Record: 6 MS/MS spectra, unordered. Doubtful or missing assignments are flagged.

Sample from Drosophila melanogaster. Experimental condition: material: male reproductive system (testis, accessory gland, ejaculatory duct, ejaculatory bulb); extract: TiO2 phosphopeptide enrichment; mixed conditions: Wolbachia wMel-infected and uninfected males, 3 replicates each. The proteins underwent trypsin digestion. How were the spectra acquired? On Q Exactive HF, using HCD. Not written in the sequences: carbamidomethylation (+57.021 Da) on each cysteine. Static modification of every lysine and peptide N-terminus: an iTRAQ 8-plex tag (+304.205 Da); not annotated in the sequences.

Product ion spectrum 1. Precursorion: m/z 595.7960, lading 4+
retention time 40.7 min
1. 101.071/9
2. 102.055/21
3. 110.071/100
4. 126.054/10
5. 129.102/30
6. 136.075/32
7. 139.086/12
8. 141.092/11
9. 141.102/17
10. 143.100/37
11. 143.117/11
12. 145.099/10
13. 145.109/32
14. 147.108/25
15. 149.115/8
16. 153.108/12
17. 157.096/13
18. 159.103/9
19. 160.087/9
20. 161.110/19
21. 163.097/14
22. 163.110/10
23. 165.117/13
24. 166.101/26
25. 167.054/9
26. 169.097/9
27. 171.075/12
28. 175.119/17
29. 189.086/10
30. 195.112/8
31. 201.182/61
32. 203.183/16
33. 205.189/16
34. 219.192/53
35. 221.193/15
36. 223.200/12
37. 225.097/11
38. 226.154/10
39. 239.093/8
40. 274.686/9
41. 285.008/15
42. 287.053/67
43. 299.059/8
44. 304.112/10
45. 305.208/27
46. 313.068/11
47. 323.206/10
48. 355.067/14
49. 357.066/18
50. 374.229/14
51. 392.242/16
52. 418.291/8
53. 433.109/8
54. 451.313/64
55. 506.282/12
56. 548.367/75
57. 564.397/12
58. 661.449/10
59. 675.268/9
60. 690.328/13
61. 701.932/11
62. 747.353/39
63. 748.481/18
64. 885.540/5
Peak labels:
110.071,imm(H)
548.367,y2
451.313,y1
747.353,b5-98
136.075,imm(Y)
305.208,cleaved tag
748.481,y4
392.242,b1
690.328,b4-98
506.282,b2
661.449,y3
304.112,int STD
274.686,y2^2
885.540,y5
Best candidate: SNS[Phospho]DGLSTDYAHSLPK 95%
Formula: C85[13C]14H159N26[15N]2O37P
Precursor mass error: -0.8 ppm

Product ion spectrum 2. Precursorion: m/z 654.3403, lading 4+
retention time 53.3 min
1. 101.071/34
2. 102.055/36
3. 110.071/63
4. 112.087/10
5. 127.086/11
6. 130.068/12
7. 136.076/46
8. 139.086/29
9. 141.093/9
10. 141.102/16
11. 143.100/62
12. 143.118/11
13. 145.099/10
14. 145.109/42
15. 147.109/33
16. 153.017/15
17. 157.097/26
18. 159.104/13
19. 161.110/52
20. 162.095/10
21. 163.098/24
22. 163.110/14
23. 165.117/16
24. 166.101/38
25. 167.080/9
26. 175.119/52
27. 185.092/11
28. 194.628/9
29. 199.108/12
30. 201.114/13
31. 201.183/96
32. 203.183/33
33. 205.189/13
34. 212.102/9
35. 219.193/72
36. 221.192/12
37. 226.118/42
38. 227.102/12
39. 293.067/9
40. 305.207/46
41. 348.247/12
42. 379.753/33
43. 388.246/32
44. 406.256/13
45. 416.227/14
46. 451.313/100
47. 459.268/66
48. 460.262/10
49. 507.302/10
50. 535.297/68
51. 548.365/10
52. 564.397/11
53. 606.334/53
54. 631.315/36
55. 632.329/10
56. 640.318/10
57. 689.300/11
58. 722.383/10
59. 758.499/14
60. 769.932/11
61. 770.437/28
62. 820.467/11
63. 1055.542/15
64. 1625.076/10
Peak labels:
535.297,b2
459.268,y4
606.334,b3
175.119,y1
631.315,y6
102.055,imm(E)
1055.542,y10
406.256,b1
820.467,y15^2
769.932,y14^2
112.087,imm(R-17)
507.302,a2
Best candidate: TEATS[Phospho]TTTLLRPEVVGDAVNR 40%; else TEAT[Phospho]STTTLLRPEVVGDAVNR 40%; else TEATST[Phospho]TTLLRPEVVGDAVNR 5%
Same sequence; the site is what is uncertain.

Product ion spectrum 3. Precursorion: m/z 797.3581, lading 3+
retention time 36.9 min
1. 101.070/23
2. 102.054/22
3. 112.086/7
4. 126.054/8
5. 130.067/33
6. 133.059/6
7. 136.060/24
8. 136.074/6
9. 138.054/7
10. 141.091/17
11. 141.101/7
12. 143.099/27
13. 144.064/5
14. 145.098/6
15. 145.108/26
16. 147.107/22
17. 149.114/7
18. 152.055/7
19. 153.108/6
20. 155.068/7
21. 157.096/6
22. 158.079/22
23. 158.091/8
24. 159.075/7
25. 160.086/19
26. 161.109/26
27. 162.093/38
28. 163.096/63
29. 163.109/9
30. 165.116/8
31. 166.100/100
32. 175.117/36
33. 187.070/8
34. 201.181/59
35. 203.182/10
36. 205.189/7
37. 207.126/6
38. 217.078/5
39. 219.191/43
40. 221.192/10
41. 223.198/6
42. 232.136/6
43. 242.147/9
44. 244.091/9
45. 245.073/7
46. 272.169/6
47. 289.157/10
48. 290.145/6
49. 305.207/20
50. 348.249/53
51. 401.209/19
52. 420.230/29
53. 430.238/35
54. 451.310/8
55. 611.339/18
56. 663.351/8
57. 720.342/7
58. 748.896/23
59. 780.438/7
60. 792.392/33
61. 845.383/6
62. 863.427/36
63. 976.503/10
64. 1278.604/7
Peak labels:
863.427,b6
175.117,y1
430.238,y4
792.392,b5
420.230,b1
101.070,imm(Q)
102.054,imm(E)
305.207,cleaved tag
976.503,b7
663.351,b4
158.091,y1-17
112.086,imm(R-17)
232.136,y2
Best candidate: DVSGEALQDADEASST[Phospho]PTGR 45%; else DVSGEALQDADEAS[Phospho]STPTGR 20%; else DVSGEALQDADEASS[Phospho]TPTGR 20%
Same sequence; the site is what is uncertain.

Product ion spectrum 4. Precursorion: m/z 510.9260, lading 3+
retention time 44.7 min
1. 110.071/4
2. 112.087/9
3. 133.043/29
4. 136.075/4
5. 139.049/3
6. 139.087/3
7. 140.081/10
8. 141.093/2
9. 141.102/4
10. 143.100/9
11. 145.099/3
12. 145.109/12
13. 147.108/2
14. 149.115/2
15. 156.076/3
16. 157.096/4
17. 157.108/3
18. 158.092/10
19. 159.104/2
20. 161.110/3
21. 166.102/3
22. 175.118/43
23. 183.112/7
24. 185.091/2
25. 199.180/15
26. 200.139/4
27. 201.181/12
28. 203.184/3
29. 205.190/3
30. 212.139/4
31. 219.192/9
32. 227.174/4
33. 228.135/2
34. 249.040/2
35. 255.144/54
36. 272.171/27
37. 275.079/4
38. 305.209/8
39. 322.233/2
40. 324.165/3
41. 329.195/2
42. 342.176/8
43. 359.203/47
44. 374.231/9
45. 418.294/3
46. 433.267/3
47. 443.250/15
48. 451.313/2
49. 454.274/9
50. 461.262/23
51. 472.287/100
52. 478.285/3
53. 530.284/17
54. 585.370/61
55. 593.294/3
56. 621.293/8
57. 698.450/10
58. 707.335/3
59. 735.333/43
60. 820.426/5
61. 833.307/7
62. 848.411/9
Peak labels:
472.287,y4
585.370,y5
255.144,y2-17
359.203,y3
175.118,y1
735.333,b4-98
133.043,imm(C(cam))
272.171,y2
461.262,b2-98
530.284,y9^2
199.180,int LL-28
158.092,y1-17
698.450,y6
112.087,imm(R-17)
454.274,y4-18
621.293,b3-98
342.176,y3-17
305.209,cleaved tag
833.307,b4
157.096,int SP-28
227.174,int LL
275.079,int CN
157.108,y1-18
228.135,y4-17^2
185.091,int SP
Best candidate: S[Phospho]SCNLLLSPR 80%; else SS[Phospho]CNLLLSPR 20%
Same sequence; the site is what is uncertain.

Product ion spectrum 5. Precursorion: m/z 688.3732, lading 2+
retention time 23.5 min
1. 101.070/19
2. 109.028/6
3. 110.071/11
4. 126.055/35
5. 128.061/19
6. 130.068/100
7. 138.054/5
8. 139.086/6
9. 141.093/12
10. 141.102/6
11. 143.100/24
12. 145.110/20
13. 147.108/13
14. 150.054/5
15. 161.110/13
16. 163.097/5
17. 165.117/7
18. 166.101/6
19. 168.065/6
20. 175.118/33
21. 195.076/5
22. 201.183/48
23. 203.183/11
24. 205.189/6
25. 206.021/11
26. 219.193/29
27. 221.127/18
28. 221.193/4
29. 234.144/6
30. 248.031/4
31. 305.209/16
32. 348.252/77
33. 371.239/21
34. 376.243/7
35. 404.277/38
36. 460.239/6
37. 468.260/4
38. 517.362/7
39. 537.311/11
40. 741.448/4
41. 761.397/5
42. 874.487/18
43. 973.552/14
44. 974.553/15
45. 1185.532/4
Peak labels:
404.277,b1
175.118,y1
371.239,y3
874.487,y8-98
305.209,cleaved tag
537.311,y5-98
110.071,imm(H)
517.362,b2
761.397,y7-98
741.448,b4
Best candidate: VIHSPS[Phospho]PVR 98%
Formula: C51[13C]7H99N17[15N]O18P
Precursor mass error: -0.7 ppm

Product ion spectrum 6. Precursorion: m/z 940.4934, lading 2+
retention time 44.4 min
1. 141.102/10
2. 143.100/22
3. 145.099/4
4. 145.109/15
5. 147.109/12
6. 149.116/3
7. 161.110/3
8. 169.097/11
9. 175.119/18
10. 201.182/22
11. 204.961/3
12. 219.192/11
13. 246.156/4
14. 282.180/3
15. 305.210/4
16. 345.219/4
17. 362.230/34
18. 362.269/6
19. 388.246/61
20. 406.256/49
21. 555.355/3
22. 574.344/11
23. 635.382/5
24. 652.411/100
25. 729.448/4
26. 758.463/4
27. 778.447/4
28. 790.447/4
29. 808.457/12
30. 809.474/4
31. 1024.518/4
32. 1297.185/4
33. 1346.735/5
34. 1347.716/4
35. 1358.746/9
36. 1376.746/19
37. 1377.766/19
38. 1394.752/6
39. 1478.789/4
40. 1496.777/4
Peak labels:
652.411,y6
406.256,b1
1376.746,y14-98
175.119,y1
808.457,y8-98
169.097,int PA
574.344,b3
141.102,int PA-28
635.382,y6-17
305.210,cleaved tag
345.219,y3
758.463,b5
246.156,y2
1024.518,y10-98
555.355,y5
282.180,int PAI
Best candidate: TPAIATDSS[Phospho]PPLVAR 75%; else TPAIATDS[Phospho]SPPLVAR 20%
Same sequence; the site is what is uncertain.